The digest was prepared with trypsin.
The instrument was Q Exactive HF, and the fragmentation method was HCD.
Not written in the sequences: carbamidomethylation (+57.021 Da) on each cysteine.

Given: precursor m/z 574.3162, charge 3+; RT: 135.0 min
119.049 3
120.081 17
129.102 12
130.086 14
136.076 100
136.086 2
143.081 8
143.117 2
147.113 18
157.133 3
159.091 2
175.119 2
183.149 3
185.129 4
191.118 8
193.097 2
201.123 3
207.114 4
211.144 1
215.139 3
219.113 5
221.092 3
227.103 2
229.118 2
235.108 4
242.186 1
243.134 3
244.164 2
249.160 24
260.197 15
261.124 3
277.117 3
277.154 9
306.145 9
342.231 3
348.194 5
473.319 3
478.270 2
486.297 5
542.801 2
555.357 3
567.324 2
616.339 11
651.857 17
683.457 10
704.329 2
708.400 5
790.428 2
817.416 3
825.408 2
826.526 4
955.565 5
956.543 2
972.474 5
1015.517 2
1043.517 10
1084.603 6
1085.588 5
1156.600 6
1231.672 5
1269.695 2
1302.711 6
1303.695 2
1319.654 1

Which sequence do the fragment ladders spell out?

The precursor is at m/z 574.3162, its charge is 3+, and its neutral mass is 1719.927 Da.

y ions, from the C-terminus, starting at water plus a proton (19.018):
y1 147.113: +128.095 = K
y2 260.197: +113.084 = L/I
y4 486.297: +226.100 = a gap consistent with E + P
y? 826.526: +340.229 = unidentified residues
y? 955.565: +129.039 = E
y? 1084.603: +129.038 = E
y? 1231.672: +147.069 = F
y? 1302.711: +71.039 = A
Gap from the last y ion to MH+: 418.22 = unidentified residues

b ions: N-terminus first, starting mass one proton (1.007):
b2 143.081: +142.074 = perhaps A + A
b3 306.145: +163.064 = Y

Joining the ladders at b 306.145 and y 1302.711: 113.09 = L/I

From these steps alone: <gap 142.074>YLAFEE<gap 340.229><gap 226.100>LK. I and L are not distinguished.

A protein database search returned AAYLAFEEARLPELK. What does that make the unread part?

- AA: calculated 142.074, observed 142.074
- ARL: calculated 340.222, observed 340.229
- PE: calculated 226.095, observed 226.100
The whole peptide comes to 1719.920 Da, against 1719.927 measured.

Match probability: 99%
Annotation: y1 (147.11), y2 (260.20), y4 (486.30), y7 (826.53), y8 (955.57), y9 (1084.60), y9++ (542.80), y10 (1231.67), y10++ (616.34), y11 (1302.71), y11++ (651.86), y12++ (708.40), b2 (143.08), b3 (306.15), y1-H2O (129.10), y1-NH3 (130.09), y2-H2O (242.19), internal LA-CO (157.13), internal LP-CO (183.15), internal LA (185.13), internal AF-CO (191.12), internal AY-CO (207.11), internal LP (211.14), internal EL-CO (215.14), internal AF (219.11), internal PE (227.10), internal AY (235.11), internal EL (243.13), internal YL-CO (249.16), internal FE (277.12), internal YL (277.15), internal AYL (348.19), imm(F) (120.08), imm(Y) (136.08)